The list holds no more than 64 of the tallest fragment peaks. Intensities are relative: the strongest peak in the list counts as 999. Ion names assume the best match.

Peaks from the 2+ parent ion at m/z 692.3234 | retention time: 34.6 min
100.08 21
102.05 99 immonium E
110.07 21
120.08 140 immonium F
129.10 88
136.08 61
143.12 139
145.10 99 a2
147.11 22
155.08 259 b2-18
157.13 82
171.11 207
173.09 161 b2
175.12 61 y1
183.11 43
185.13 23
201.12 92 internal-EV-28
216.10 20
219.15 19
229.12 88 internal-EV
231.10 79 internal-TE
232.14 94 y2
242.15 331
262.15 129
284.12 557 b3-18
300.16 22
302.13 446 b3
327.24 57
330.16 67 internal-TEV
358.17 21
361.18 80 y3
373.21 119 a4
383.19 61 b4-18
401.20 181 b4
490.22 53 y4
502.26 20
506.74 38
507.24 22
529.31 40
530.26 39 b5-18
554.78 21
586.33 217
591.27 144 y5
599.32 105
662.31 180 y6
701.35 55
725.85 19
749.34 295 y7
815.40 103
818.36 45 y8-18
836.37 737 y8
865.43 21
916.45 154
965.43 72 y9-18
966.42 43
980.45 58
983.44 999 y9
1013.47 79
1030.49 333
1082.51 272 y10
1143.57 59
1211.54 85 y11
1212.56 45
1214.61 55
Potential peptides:
* ATEVFSSATEEGR | 99%
Modifications: none | Theoretical neutral mass: 1382.6314 Da | Explained intensity: 67% | Bonds covered: 11 of 12 | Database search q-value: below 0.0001 | Taxon: Nasonia vitripennis | Order not shown by the fragments: A1-T2
Apparently also in the isolation window: AVAINTNDGPAVSR [z=2] - b2 171.11, b3 242.15, y2 262.15, y5 529.31, y6 586.33, y7 701.35, y8 815.40, y9 916.45, y10 1030.49, y11 1143.57, y12 1214.61

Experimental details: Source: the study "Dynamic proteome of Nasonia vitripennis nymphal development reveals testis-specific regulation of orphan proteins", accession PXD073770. The sample analysed here came from Nasonia vitripennis. Digestion enzyme: trypsin. These spectra were measured on Q Exactive HF.